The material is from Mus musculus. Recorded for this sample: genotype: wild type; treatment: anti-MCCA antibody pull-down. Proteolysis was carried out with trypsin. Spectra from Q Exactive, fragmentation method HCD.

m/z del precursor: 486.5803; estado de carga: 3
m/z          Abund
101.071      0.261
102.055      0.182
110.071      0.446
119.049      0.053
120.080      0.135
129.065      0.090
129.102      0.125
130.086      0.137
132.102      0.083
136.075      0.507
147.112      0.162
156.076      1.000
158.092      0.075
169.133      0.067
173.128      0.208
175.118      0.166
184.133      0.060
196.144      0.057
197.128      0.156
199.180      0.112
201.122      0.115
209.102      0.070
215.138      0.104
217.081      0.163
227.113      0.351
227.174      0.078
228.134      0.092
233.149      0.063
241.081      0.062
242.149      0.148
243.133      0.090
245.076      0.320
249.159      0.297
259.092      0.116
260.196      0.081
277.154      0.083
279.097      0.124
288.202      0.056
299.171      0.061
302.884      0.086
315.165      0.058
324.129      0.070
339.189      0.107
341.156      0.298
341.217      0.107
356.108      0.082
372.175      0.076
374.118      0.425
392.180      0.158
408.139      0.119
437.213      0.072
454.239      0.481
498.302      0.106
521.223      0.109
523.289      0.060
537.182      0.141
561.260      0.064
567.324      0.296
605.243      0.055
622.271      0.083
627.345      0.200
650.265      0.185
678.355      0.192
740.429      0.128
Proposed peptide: LYDEEIQILNAH
Posterior probability: 0.99
Other contenders: none found
Modified residues: none
Formula: C65H100N16O22
Precursor mass error: -0.5 ppm
Bond coverage: 9 of 11
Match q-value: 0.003
Observed mass: 1456.719 Da
Specificity: one end was not made by the enzyme
Fragment annotation: {"immonium Q": 101.071, "immonium E": 102.055, "immonium H": 110.071, "immonium Y": 136.075, "y1": 156.076, "int IL-CO": 199.180, "y2-H2O": 209.102, "int EI-CO": 215.138, "int DE-CO": 217.081, "y2": 227.113, "int IL": 227.174, "int LN": 228.134, "int EE-H2O": 241.081, "int IQ": 242.149, "int EI": 243.133, "int DE": 245.076, "a2": 249.159, "int EE": 259.092, "b2": 277.154, "int YD": 279.097, "int LNA": 299.171, "y3-NH3": 324.129, "y3": 341.156, "int ILN": 341.217, "int DEE-H2O": 356.108, "int EEI": 372.175, "int DEE": 374.118, "b3": 392.180, "int YDE": 408.139, "y4-NH3": 437.213, "y4": 454.239, "b4": 521.223, "int YDEE": 537.182, "y5": 567.324, "a5": 622.271, "b5": 650.265, "y6-NH3": 678.355}